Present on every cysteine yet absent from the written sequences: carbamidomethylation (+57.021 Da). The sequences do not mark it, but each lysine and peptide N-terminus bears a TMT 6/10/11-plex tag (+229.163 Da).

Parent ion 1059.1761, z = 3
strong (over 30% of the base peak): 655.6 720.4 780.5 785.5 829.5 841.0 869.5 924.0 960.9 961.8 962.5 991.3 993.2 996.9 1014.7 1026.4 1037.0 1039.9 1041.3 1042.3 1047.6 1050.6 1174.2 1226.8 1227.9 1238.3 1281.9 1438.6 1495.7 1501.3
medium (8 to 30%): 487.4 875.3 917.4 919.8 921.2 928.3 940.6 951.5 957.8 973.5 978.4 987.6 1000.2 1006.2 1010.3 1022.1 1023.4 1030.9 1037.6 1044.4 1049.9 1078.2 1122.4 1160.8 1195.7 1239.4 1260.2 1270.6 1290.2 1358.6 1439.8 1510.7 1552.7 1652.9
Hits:
* ARPPGQEMVDELQGPFSYDFSYWAR (probable, 90%)
PTMs: only the fixed ones
Theoretical neutral mass: 3174.5072 Da
Precursor mass error: -0.2 ppm
Intensity explained: 24%
Bond coverage: 7 of 24
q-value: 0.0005
Protein's organism: Mus musculus
Order taken from the database: A1-V9, D10-E11, P15-D19, F20-A24
Peak annotations: b11^2+ at 720.4, y6 at 829.5, b13^2+ at 841.0, y16^2+ or b16^2+ at 991.3, b19^2+ at 1174.2, b9 at 1195.7, y11 at 1438.6, y12 at 1495.7, b24^2+ at 1501.3, b12 at 1552.7

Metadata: Source species: Mus musculus. The sample: strain: NIH3T3; material: cell lysate; extract: biotinylated 20(S)-hydroxycholesterol probe pulldown; method: TMT6plex labelling, real-time search. Cleaved with trypsin. Frag. method: CID. Fragment tolerance: 0.5 m/z.